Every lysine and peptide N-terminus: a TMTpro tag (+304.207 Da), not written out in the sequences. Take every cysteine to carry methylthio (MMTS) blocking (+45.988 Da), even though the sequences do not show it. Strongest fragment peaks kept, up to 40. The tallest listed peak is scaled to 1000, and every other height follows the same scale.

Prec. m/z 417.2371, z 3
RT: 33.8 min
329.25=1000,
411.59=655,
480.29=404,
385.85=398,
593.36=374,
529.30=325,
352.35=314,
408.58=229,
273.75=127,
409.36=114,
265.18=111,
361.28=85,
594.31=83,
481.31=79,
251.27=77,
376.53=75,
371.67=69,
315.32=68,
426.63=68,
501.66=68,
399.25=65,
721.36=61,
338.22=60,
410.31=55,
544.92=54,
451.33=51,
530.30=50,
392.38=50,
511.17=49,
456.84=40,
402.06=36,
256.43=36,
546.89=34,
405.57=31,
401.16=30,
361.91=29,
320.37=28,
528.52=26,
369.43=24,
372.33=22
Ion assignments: 265.18 [b2^2] | 329.25 [b3^2] | 338.22 [y2] | 361.28 [y6^2] | 385.85 [b4^2] | 411.59 [precursor-H2O^3] | 456.84 [b6^2] | 480.29 [y4] | 481.31 [y4 M+1] | 529.30 [b2] | 530.30 [b2 M+1] | 593.36 [y5] | 594.31 [y5 M+1] | 721.36 [y6]
Top candidate: SHQLAAYR
Estimated probability: 99%
Modifications: only the fixed ones
Chemical formula: C49[13C]7H89N15[15N]2O15
Theoretical neutral mass: 1248.6900 Da
Intensity explained: 67%
Protein match: Protein TANC1 (TANC1, Q9C0D5)
Residues: 532-539
Protein's organism: Homo sapiens

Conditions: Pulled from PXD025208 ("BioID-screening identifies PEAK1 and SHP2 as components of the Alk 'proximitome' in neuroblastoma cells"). Organism(s): Homo sapiens. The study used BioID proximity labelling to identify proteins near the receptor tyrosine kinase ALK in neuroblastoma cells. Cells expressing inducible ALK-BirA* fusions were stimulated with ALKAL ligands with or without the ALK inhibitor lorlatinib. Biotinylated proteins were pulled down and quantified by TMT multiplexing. Proteolysis: trypsin. MS instrument: Orbitrap Fusion Lumos | fragmentation: CID. Expect fragment mass errors of up to 0.5 m/z.